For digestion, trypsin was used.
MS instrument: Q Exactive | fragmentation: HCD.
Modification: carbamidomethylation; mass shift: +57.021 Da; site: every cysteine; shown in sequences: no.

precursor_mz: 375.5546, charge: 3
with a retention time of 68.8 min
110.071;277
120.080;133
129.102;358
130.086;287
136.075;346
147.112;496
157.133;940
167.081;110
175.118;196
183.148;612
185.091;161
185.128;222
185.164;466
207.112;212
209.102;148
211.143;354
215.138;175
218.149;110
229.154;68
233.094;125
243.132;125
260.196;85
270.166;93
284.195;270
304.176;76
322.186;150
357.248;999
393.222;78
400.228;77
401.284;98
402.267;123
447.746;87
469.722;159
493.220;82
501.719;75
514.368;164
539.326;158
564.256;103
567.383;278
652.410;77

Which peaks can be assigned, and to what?
y1+ +K 147.112, y2+ +A 218.149, y4+ +AL 402.267, y5+ +H 539.326, y5++ 270.166, y6+ +I 652.410, y1-H2O+ 129.102, y1-NH3+ 130.086, y8-H2O++ 447.746, a2+ 185.164, internal-IHA 322.186, internal-HALA 393.222, imm(H) 110.071

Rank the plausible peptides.
VIEMIHALAK, 99%